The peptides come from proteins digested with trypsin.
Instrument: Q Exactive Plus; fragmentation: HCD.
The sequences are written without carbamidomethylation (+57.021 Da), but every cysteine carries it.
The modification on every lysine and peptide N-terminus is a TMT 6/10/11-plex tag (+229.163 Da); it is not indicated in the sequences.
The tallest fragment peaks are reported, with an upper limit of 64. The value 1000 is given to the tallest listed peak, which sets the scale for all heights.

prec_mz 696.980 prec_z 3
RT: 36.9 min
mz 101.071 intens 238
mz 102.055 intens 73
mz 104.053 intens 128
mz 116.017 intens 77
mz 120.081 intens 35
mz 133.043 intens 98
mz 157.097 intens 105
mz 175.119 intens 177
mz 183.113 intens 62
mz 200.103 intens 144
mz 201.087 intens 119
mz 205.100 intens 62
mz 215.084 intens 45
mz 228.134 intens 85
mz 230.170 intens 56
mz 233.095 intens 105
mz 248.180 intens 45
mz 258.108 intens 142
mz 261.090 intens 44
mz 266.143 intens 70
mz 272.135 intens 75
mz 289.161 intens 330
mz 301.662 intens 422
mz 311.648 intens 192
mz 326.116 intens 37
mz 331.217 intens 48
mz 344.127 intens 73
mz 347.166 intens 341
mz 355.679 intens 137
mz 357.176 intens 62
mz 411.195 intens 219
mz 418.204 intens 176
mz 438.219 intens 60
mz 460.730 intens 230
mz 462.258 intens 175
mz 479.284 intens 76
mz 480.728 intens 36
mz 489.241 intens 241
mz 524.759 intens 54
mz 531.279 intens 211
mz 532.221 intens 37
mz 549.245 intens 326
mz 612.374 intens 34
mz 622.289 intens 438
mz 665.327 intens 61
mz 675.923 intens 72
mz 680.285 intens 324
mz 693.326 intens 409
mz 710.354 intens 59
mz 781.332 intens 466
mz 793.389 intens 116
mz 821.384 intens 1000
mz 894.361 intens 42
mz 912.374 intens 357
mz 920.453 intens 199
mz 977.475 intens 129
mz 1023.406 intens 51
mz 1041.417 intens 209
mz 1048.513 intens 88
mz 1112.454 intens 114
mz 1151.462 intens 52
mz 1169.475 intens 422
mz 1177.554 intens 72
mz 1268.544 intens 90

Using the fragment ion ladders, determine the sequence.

The precursor ion (m/z 696.980, charge 3+) has a neutral mass of 2087.918 Da.

The y series is read from the C-terminus and starts from water plus a proton (19.018):
y1 175.119: +156.101 = R
y2 289.161: +114.042 = N
y3 418.204: +129.043 = E
y4 549.245: +131.041 = M
y5 680.285: +131.040 = M
y6 781.332: +101.047 = T
y7 912.374: +131.042 = M
y8 1041.417: +129.043 = E
y9 1112.454: +71.037 = A
y10 1169.475: +57.021 = G
y11 1268.544: +99.069 = V
The whole peptide (MH+) lies 820.38 above the last y ion, matching a gap, left open

The b ladder begins at 1.007 (a proton) and is read from the N-terminus:
b1 331.217: +330.210 = T with the terminal +229.16
b2 462.258: +131.041 = M
b3 622.289: +160.031 = C(+57.02)
b4 693.326: +71.037 = A
b5 821.384: +128.058 = Q
b6 920.453: +99.069 = V
b7 977.475: +57.022 = G
b8 1048.513: +71.038 = A
b9 1177.554: +129.041 = E

Spectrum assigned to TMCAQVGAEMTMMENR (calc. 2087.913 Da).

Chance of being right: 99%
Ion assignments: imm(Q) 101.071; imm(E) 102.055; imm(M) 104.053; imm(C(cam)) 133.043; internal-VG 157.097; y1 175.119; internal-AQ 200.103; internal-AE 201.087; internal-MT-CO 205.100; internal-MT-H2O 215.084; internal-QV 228.134; tag ion 230.170; internal-MT 233.095; internal-GAE 258.108; internal-EM 261.090; y2-NH3 272.135; y2 289.161; b1 331.217; internal-VGAE 357.176; y3 418.204; b2 462.258; y4-NH3 532.221; y4 549.245; b3 622.289; a4 665.327; y5 680.285; b4 693.326; y6 781.332; a5 793.389; b5 821.384; y7-H2O 894.361; y7 912.374; b6 920.453; b7 977.475; y8-H2O 1023.406; y8 1041.417; b8 1048.513; y9 1112.454; y10-H2O 1151.462; y10 1169.475; b9 1177.554; y11 1268.544